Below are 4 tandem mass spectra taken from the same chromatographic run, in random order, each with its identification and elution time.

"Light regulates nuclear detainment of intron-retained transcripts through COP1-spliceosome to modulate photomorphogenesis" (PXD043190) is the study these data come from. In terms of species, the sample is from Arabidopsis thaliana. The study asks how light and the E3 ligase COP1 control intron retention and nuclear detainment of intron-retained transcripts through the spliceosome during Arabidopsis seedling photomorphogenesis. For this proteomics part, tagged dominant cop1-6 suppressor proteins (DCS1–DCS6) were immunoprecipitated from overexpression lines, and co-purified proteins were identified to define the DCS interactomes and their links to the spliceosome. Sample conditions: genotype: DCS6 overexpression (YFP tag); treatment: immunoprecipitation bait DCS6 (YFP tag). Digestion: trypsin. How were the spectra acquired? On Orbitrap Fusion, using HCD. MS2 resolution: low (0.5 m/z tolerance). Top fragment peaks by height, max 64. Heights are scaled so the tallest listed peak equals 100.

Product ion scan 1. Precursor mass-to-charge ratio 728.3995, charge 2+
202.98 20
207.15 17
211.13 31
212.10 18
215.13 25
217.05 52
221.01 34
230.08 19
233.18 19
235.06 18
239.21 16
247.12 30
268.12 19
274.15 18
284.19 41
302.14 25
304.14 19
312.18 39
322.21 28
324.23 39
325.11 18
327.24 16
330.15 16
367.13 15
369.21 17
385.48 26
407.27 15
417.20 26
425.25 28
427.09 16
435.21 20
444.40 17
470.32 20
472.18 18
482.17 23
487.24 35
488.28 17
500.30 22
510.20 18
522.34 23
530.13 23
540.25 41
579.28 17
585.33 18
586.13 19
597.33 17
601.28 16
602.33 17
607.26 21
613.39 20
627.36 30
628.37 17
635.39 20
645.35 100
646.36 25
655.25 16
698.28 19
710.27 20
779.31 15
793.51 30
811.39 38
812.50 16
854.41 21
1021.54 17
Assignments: y(6) (645.35), b(3) (284.19), b(8) (811.39), y(2) (221.01), b(8)-H2O (793.51), y(3) (322.21), y(4)-H2O (417.20), y(6)+i (646.36), b(5)-H2O (482.17), b(5) (500.30), y(4) (435.21), b(7) (698.28), y(3)-H2O (304.14), b(10) (1021.54), b(6) (597.33), b(6)-H2O (579.28), b(8)+i (812.50), b(4)-H2O (367.13)
Top hit: GLLTDPTLPLLTDS
Est. probability: 0.99
RT (min): 85.2

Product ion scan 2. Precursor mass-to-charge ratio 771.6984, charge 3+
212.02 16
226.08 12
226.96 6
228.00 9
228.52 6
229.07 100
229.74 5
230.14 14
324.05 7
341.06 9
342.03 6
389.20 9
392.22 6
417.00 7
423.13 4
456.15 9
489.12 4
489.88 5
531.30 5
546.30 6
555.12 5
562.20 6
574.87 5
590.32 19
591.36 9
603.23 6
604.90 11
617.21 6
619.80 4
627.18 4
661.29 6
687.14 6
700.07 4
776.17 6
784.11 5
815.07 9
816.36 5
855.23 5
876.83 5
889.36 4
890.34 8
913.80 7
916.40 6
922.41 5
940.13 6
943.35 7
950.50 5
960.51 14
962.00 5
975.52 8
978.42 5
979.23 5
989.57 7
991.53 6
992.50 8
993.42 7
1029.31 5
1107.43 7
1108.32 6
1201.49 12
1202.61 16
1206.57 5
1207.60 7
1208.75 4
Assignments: y(2) (229.07), b(2) (212.02), b(10) (960.51), b(4) (456.15), b(3) (341.06), b(11) (1107.43), b(3)-NH3 (324.05), b(11)+i (1108.32), y(5) (617.21), y(3) (392.22), b(5) (603.23), y(10) (1206.57), b(9) (889.36)
Top hit: NPEDFGDGGAFPEIHLPQYPL
Est. probability: 0.99
RT (min): 81.4

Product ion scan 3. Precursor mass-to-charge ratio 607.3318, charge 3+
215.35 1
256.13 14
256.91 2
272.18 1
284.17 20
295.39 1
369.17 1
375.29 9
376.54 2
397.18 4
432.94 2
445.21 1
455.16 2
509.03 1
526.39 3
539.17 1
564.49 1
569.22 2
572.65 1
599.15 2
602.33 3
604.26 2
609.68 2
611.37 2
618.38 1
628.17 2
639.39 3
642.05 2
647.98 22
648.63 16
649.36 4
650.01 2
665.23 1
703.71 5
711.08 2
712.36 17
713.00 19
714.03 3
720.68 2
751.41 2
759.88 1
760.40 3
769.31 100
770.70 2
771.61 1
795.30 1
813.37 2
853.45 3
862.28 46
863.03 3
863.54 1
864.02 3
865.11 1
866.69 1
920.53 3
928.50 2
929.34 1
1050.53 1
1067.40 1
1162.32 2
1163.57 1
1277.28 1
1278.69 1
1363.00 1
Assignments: y(14)(2+) (769.31), y(15)(2+) (862.28), y(12)(2+) (647.98), b(2) (284.17), y(13)(2+) (712.36), a(2) (256.13), y(3) (375.29), b(3) (397.18), b(4) (526.39), b(11)(2+) (609.68)
Top hit: PWLEPLRGPNGLDLSR
Est. probability: 0.99
RT (min): 64.4

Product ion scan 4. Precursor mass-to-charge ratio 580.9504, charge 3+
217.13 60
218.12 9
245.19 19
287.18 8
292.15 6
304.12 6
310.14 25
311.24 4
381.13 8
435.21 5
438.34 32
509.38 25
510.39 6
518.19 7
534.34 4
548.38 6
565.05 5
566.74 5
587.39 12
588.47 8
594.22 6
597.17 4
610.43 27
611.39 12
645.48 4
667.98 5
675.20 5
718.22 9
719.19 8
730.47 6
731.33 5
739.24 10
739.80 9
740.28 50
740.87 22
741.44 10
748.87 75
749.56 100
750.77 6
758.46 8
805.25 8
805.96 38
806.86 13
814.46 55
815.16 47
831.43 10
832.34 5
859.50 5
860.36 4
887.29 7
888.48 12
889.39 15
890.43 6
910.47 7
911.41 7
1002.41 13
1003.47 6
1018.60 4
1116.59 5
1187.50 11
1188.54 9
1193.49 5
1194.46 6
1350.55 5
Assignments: y(14)(2+) (748.87), a(2) (217.13), y(15)(2+) (814.46), y(4) (438.34), y(6) (610.43), y(5) (509.38), y(2) (310.14), b(2) (245.19), b(9) (1002.41), b(8) (888.48), y(6)+i (611.39), y(7) (739.24), b(7) (831.43), y(3) (381.13), y(9) (910.47), b(4) (548.38), y(5)+i (510.39), b(9)+i (1003.47), y(2)-H2O (292.15), y(12) (1193.49), b(7)+i (832.34), y(12)(2+) (597.17), b(5) (645.48)
Top hit: LMFRPADGNETAGAYK
Est. probability: 0.99
RT (min): 41.3